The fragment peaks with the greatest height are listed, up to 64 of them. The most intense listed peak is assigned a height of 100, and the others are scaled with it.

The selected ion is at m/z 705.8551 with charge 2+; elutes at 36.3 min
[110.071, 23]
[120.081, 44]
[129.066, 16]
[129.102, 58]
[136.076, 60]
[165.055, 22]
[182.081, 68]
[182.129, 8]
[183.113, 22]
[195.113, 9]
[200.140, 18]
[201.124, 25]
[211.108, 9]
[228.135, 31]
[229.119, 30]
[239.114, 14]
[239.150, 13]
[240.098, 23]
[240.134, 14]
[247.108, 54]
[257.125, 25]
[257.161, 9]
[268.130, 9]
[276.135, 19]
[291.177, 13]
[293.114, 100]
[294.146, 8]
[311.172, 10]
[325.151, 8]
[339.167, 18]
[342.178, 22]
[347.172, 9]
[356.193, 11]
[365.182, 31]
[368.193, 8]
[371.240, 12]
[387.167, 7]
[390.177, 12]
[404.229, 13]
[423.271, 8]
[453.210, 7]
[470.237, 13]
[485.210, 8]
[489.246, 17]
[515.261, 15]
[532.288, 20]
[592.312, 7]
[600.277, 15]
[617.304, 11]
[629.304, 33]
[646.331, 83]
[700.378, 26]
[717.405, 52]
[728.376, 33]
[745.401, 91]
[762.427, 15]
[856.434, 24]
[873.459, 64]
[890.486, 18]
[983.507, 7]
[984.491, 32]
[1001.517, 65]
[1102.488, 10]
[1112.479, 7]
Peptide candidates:
* KQFQNVQQVEY | almost certain
Modified residues: none
Molecular formula: C63H95N17O20
Precursor error: +1.2 ppm
Bond coverage: 8 of 10
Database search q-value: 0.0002
From protein: E3 ubiquitin-protein ligase RNF213 (RNF213, Q63HN8)
Protein positions: 4796-4806
Protein's organism: Homo sapiens
Explained peaks: 120.08 imm F; 136.08 imm Y; 182.08 y(1); 200.14 int VQ-CO; 201.12 int VE-CO; 211.11 int VE-H2O; 228.14 int VQ; 229.12 int VE; 239.15 b(2)-H2O; 240.13 b(2)-NH3; 257.13 int QQ; 257.16 b(2); 276.14 int QF; 293.11 y(2)-H2O; 342.18 int QNV; 356.19 int VQQ; 390.18 int FQN; 404.23 b(3); 470.24 int QNVQ; 489.25 int FQNV; 515.26 b(4)-NH3; 532.29 b(4); 629.30 b(5)-NH3; 646.33 b(5); 717.41 a(6); 728.38 b(6)-NH3; 745.40 b(6); 856.43 b(7)-NH3; 873.46 b(7); 983.51 b(8)-H2O; 984.49 b(8)-NH3; 1001.52 b(8)

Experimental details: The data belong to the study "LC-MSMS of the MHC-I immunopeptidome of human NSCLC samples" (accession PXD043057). The specimen is from Homo sapiens. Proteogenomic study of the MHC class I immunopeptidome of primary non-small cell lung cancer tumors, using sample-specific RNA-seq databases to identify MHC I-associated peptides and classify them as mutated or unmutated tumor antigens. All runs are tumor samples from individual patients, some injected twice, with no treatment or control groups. Conditions of this sample: material: lung tumor tissue; clinical group: non-small cell lung carcinoma; extract: MHC class I immunoprecipitation (W6/32), eluted peptides. The workflow contained no protease digestion step. Run on orbitrap.